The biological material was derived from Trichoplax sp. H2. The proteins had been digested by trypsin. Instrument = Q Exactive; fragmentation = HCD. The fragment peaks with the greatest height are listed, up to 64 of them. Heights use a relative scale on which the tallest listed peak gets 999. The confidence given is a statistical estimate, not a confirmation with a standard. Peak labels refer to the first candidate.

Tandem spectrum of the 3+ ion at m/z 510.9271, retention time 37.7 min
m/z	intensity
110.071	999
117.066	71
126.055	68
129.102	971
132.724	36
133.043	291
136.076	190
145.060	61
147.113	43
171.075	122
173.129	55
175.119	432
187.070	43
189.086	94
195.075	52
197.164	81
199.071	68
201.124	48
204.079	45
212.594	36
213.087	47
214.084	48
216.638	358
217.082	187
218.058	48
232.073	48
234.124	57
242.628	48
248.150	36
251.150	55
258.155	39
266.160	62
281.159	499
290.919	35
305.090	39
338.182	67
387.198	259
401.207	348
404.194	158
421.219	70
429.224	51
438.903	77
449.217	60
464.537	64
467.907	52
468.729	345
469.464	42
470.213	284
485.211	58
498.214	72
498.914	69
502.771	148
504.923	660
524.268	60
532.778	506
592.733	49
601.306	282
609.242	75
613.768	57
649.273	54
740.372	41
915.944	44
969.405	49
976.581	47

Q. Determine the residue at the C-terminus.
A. Arginine (R).

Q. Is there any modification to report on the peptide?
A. No, none to report.

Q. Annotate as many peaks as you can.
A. 110.071 (H immonium); 136.076 (Y immonium); 173.129 (SI-CO internal); 175.119 (y1); 189.086 (a2); 199.071 (b2-H2O); 201.124 (SI internal); 213.087 (PD internal); 216.638 (y3 2+); 217.082 (b2); 251.150 (IH internal); 258.155 (TR internal); 266.160 (HK internal); 281.159 (y4 2+); 338.182 (SIH internal); 387.198 (y6 2+); 401.207 (y9 3+); 429.224 (HKY internal); 438.903 (y10 3+); 449.217 (b4-H2O); 468.729 (y7 2+); 504.923 (p-H2O 3+); 524.268 (y8-NH3 2+); 532.778 (y8 2+); 601.306 (y9 2+); 740.372 (b6-H2O)

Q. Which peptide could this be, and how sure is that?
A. ESIHKYPDETRR
Confidence in the match: 99%